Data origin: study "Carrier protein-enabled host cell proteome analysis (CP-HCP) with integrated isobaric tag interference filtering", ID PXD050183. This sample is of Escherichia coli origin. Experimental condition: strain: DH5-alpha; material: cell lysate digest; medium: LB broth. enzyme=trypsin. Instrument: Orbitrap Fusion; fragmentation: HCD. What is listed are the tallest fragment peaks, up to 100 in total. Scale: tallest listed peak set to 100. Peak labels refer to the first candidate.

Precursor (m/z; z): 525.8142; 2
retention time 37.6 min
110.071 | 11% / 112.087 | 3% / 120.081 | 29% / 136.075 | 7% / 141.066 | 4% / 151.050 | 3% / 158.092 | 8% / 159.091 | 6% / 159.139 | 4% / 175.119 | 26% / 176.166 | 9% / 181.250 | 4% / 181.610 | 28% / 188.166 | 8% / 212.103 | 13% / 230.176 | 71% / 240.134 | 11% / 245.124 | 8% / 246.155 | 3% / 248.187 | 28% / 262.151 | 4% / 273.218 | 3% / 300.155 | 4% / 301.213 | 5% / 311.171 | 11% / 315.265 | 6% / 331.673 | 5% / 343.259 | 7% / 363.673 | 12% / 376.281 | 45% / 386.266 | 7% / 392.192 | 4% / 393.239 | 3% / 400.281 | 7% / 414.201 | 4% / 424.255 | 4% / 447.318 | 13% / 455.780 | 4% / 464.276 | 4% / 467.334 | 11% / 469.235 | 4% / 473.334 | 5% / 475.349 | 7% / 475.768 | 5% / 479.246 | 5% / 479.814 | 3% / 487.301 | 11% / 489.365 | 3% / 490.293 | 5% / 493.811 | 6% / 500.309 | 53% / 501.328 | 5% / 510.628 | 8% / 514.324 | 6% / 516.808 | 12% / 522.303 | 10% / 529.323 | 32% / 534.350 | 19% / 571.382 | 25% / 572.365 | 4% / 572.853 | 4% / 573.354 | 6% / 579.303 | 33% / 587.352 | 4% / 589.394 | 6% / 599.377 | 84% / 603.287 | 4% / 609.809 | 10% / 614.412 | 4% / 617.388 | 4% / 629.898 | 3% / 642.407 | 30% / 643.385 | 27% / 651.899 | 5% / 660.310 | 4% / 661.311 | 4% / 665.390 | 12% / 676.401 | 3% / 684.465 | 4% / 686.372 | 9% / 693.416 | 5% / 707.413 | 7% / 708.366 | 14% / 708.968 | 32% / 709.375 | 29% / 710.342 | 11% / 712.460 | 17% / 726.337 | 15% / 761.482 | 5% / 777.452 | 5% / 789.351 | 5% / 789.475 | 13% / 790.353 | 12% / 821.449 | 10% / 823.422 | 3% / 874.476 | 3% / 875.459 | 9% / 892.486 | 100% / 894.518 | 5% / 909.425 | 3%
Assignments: 112.087 [R-17 immonium], 120.081 [F immonium], 158.092 [y1-17], 175.119 [y1], 245.124 [y2-17], 262.151 [y2], 315.265 [a1], 343.259 [b1], 392.192 [y3-17], 400.281 [b2], 501.328 [a3], 516.808 [p-18^2], 522.303 [y4], 529.323 [b3], 614.412 [a4], 642.407 [b4], 708.366 [y6], 761.482 [a5], 789.475 [b5]
Proposed peptides: {"[TMT6plex]-LGELFSR": "95%"}
PTMs: a TMT 6/10/11-plex tag on the N-terminus
Calculated monoisotopic mass: 1049.6072 Da
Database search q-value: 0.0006
Termini: one end was not made by the enzyme
Stretches of unproven order: none